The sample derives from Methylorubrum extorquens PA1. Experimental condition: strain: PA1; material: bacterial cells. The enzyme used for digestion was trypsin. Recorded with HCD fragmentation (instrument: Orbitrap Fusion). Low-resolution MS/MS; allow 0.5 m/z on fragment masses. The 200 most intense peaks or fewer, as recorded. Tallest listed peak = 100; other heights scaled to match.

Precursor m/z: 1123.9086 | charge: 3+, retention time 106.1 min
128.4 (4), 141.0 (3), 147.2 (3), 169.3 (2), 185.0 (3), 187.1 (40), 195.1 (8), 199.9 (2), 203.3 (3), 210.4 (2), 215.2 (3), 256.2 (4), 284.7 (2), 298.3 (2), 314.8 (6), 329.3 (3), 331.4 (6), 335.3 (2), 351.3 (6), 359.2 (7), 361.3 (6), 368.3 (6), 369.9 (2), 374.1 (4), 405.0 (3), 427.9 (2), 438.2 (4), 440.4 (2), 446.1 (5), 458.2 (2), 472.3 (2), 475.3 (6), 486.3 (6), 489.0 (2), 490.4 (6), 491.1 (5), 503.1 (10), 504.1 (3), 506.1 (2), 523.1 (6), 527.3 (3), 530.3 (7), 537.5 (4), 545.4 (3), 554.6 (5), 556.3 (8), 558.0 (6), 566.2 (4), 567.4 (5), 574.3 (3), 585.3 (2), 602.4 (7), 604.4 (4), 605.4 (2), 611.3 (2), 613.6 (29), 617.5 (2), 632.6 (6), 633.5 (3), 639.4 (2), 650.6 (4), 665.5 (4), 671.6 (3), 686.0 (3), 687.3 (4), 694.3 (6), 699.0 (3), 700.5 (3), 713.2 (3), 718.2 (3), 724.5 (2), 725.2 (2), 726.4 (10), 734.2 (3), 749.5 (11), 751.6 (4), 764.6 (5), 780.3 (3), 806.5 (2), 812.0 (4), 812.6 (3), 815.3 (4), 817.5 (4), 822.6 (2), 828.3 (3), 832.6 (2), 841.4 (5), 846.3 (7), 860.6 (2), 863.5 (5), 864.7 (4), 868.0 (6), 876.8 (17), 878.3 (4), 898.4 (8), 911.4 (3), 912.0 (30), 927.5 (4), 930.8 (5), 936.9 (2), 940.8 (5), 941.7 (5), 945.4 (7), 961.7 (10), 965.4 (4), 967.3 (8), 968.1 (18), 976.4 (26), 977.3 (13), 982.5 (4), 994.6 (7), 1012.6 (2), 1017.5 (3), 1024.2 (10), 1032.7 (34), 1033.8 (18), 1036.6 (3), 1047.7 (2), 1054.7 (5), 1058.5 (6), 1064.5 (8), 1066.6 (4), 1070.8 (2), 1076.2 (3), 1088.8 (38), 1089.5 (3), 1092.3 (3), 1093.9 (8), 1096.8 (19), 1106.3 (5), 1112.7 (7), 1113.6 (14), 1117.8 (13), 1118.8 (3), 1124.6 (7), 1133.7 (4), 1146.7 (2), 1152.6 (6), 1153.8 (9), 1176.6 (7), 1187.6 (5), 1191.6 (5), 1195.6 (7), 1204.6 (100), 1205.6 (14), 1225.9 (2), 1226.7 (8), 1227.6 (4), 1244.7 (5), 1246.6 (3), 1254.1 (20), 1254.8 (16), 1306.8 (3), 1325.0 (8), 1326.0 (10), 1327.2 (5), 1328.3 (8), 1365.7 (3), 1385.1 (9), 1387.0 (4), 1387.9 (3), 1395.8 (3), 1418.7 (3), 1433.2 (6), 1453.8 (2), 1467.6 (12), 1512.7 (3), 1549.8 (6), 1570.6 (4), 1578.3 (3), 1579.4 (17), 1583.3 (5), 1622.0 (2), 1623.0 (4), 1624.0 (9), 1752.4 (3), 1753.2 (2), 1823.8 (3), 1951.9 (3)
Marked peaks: y5 556.3, y7 +GL 726.4, y12^2+ 613.6, y14 +AV 1395.8, y17 +GVA 1623.0, y18^2+ +E 876.8, y19^2+ +A 912.0, y20^2+ +Q 976.4, y21^2+ +L 1032.7, y23^2+ +EL 1153.8, y25^2+ +VT 1254.1, y27^2+ +DF 1385.1, y30^2+ +SDQ 1549.8, y31^2+ +G 1578.3, b2 +TI 215.2, b4 +GS 359.2, b10 1064.5, y20-18^2+ 967.3, b9-18 945.4, a2 187.1, y11 or y22^2+ 1088.8, y24^2+ or b24-18^2+ 1204.6, prec-18^3+ 1117.8
Assignment: TIGSDQDFVTELLQAEGVAAVHGSAFGLGPNLR (prob. 0.99)
Chemical formula: C148H233N41O49